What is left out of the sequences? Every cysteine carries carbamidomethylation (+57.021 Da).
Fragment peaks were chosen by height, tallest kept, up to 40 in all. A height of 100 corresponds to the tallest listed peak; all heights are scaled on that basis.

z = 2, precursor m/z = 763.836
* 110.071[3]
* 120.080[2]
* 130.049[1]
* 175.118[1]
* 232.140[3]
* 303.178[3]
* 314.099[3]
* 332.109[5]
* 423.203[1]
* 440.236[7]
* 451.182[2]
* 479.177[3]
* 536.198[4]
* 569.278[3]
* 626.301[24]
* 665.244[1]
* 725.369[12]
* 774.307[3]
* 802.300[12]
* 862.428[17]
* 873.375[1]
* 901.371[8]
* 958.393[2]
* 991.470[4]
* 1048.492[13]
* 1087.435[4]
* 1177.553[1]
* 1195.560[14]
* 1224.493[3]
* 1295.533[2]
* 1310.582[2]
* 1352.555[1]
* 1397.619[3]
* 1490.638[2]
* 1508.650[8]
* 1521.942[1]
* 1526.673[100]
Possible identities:
- [Acetyl]-SSDFGEHVGEHAGR (99%)
PTMs: acetylation on the N-terminus
Formula: C63H91N21O24
Calculated monoisotopic mass: 1525.6546 Da
Explained intensity: 60%
Backbone bonds with an ion: 13 of 13
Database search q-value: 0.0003
Protein match: Iron-sulfur binding oxidoreductase (E5676_scaffold202G002130, A0A5A7SHS8)
Organism: Cucumis melo
Stretches of unproven order: none
Fragment ions:
110.07  Imm-H
120.08  Imm-F
130.05  b1+
175.12  y1+
232.14  y2+
303.18  y3+
314.10  b3-H2O+
332.11  b3+
440.24  y4+
451.18  a4+
479.18  b4+
536.20  b5+
569.28  y5+
626.30  y6+
665.24  b6+
725.37  y7+
774.31  a7+
802.30  b7+
862.43  y8+
873.38  a8+
901.37  b8+
958.39  b9+
991.47  y9+
1048.49  y10+
1087.44  b10+
1177.55  y11-H2O+
1195.56  y11+
1224.49  b11+
1295.53  b12+
1310.58  y12+
1352.56  b13+
1397.62  y13+

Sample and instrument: Source species: Cucumis melo var. momordica. Experimental condition: material: phloem sap extracellular vesicles. Cleaved with trypsin. MS instrument: TripleTOF 5600.